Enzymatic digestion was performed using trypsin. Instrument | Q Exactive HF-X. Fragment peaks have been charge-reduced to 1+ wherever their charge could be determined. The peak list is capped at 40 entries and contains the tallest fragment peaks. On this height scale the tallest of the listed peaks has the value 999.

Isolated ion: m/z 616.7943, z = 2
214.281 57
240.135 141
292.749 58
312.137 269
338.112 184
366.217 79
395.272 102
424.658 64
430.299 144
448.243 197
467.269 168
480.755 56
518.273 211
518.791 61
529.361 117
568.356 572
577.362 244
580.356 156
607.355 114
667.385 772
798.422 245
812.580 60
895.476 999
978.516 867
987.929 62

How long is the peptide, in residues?
Peptide length = 11 residues.

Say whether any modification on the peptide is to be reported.
Yes, this peptide carries phosphorylation on T3 and a heavy SILAC label on R11.

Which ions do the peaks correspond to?
| m/z | ion |
|---|---|
| 240.135 | b3-H3PO4+ |
| 338.112 | b3+ |
| 366.217 | y3+ |
| 448.243 | y8++ |
| 467.269 | y4+ |
| 518.273 | y10-H3PO4++ |
| 580.356 | y5+ |
| 667.385 | y6+ |
| 798.422 | y7+ |
| 895.476 | y8+ |
| 978.516 | y9-H3PO4+ |

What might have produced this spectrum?
VGT(ph)PMSLTGQR(+6) (0.99)

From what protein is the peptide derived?
Transcription initiation factor TFIID subunit 9 (TAF9, Q16594), residues 176 to 186.